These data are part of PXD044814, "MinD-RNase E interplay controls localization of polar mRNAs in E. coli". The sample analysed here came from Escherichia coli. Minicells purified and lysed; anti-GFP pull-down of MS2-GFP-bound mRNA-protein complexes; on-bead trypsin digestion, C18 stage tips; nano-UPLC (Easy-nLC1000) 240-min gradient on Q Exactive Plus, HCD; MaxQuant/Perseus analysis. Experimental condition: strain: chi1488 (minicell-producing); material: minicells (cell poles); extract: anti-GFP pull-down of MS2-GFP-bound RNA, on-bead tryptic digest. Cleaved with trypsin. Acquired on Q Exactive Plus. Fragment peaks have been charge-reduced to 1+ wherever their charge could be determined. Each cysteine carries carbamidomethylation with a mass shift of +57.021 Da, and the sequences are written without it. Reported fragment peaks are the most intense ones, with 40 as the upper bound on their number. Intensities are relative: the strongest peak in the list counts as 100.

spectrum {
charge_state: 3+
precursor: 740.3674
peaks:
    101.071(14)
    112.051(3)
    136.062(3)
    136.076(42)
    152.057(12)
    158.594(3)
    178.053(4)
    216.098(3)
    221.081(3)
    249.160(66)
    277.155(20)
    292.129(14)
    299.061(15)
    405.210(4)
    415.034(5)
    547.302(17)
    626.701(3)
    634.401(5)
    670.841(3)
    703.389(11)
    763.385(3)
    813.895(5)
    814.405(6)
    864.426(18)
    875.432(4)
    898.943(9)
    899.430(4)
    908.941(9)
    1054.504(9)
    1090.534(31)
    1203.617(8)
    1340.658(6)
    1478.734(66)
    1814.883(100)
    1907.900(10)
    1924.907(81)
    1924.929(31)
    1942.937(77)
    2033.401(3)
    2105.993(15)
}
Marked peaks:
y5+: 547.30
y7+: 703.39
y9+: 875.43
y11+: 1090.53
y12+: 1203.62
y13+: 1340.66
y13++: 670.84
y15++: 763.39
y16++: 813.90
y17++: 864.43
y18+: 1814.88
y19+: 1942.94
y20+: 2105.99
b2+: 277.16
b3+: 405.21
y18-H2O++: 898.94
y18-NH3++: 899.43
y19-H2O+: 1924.93
a2+: 249.16
QS internal: 216.10
YQ internal: 292.13
immonium Q: 101.07
immonium Y: 136.08
Likeliest peptide: IYQSTTNAHINTGDGVGMAIR
Estimated confidence: 99%
Other candidates: none found
Chemical formula: C93H151N29O32S
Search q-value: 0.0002
Protein match: Succinate dehydrogenase flavoprotein subunit (sdhA, P0AC43)
Residues: 208-228
Species: Escherichia coli
Observed mass: 2218.080 Da